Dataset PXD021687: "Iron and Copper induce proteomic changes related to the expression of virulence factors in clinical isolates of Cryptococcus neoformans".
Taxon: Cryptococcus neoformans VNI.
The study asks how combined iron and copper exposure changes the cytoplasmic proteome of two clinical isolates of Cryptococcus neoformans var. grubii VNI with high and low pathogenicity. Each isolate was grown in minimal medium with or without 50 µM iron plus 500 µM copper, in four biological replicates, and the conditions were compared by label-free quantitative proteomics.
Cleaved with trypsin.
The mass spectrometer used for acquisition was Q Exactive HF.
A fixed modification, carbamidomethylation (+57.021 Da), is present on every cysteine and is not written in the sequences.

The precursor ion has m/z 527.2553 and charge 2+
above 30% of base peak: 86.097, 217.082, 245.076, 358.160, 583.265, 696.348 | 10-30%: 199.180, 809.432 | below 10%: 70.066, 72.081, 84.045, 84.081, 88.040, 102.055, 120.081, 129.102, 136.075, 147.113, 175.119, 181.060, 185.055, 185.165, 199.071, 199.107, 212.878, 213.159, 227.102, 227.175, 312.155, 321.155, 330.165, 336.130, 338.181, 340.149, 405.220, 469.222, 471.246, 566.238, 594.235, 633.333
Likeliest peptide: DELINMYR [99%]
Elemental formula: C45H72N12O15S | Precursor mass error: -0.0 ppm | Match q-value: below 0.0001 | Protein's organism: Cryptococcus neoformans | Residues the ladder does not order: D1-E2
Peak assignments: 84.045 E-18 immonium | 86.097 L/I immonium | 88.040 a1 | 102.055 E immonium | 136.075 Y immonium | 175.119 y1 | 199.180 internal-LI-28 | 217.082 a2 | 227.175 internal-LI | 245.076 b2 | 321.155 y2-17 | 330.165 a3 | 338.181 y2 | 340.149 b3-18 | 358.160 b3 | 405.220 y6^2 | 469.222 y3 | 471.246 b4 | 566.238 y4-17 | 583.265 y4 | 696.348 y5 | 809.432 y6